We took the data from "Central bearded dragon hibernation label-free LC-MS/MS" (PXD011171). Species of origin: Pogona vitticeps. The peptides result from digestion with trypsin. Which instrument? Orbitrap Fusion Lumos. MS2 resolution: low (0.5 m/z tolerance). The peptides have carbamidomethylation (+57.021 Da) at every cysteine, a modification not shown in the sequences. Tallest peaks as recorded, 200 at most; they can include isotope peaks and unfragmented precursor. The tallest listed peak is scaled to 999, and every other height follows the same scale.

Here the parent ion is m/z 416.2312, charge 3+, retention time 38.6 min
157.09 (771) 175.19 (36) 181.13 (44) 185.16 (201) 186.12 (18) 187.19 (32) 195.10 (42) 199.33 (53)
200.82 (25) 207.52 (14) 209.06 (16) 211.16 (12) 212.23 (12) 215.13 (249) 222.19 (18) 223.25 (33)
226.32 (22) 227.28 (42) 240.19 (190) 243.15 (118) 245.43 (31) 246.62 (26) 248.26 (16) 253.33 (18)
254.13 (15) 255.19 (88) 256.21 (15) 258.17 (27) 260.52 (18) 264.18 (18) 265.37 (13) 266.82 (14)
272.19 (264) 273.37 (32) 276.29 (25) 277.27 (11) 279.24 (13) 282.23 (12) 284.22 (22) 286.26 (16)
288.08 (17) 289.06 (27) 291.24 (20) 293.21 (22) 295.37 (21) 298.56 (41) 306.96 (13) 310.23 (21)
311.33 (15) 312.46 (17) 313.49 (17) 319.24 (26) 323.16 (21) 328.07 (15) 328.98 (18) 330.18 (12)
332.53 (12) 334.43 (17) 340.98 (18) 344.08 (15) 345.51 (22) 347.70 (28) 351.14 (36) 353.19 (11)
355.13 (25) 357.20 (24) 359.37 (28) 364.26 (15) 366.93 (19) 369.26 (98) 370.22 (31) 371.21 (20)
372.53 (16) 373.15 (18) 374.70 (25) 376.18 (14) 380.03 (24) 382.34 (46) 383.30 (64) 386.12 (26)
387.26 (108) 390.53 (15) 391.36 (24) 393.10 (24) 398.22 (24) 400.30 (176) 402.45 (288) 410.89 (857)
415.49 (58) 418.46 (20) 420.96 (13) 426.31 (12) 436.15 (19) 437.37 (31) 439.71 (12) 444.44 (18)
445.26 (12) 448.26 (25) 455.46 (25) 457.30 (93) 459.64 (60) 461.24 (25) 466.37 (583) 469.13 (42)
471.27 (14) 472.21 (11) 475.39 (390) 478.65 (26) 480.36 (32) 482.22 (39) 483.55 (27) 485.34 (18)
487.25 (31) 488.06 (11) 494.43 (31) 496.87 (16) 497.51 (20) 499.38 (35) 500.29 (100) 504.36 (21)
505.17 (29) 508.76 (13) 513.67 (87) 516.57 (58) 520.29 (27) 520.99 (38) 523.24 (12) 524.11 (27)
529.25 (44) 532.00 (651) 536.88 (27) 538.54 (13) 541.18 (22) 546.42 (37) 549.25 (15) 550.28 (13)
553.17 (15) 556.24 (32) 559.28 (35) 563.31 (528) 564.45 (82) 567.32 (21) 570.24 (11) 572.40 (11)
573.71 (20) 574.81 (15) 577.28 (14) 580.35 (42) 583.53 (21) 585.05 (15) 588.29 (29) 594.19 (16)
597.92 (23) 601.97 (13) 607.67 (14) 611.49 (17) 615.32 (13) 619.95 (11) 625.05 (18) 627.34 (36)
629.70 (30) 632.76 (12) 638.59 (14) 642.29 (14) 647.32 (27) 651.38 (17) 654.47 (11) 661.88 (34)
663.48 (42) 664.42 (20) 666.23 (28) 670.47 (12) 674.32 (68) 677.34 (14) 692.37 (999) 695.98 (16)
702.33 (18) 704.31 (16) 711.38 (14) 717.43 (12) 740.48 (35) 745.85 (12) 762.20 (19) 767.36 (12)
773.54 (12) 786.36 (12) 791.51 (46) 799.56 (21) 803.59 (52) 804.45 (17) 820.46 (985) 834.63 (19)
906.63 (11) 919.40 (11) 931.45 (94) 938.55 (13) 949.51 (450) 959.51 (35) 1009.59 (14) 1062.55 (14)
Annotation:
ion	m/z
y1	175.19
y2	272.19
y3	400.30
y4	563.31
y5	692.37
y6	820.46
y6 2+	410.89
y7	949.51
y7 2+	475.39
y8 2+	532.00
b2	185.16
y2-NH3	255.19
y7-H2O	931.45
y7-H2O 2+	466.37
y1-H2O or a2	157.09
y4 isotope	564.45
Putative peptide: AIIEKEYQPR (very high)
Modified residues: none
Calculated monoisotopic mass: 1245.6717 Da
Mass error: +0.0 ppm
Matched intensity: 57%
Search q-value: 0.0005
Protein: Alpha-adducin (ADD1, A0A6J0V1Q7)